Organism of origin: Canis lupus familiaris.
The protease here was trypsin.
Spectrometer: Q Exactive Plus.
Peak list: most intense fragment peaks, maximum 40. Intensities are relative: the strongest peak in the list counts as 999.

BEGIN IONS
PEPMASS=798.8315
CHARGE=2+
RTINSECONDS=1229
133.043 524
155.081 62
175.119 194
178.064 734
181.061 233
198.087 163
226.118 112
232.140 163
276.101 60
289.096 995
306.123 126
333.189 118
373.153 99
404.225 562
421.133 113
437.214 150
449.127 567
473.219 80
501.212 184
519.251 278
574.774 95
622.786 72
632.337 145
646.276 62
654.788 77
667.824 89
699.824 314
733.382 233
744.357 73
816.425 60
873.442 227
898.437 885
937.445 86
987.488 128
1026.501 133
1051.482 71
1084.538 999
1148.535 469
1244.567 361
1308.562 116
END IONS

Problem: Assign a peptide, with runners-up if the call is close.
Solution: C(cam)QC(cam)PNGM(ox)TLDATGR
Confidence: confident, 99%

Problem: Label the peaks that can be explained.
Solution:
175.119  y1
232.140  y2
333.189  y3
404.225  y4
519.251  y5
632.337  y6
733.382  y7
937.445  y9
1051.482  y10
1148.535  y11
574.774  y11 2+
1308.562  y12
654.788  y12 2+
289.096  b2
449.127  b3
816.425  y8-CH4SO
873.442  y9-CH4SO
987.488  y10-CH4SO
1084.538  y11-CH4SO
1244.567  y12-CH4SO
622.786  y12-CH4SO 2+
646.276  y12-NH3 2+
133.043  a1
421.133  a3

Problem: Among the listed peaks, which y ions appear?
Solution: y1, y2, y3, y4, y5, y6, y7, y9, y10, y11 and y12.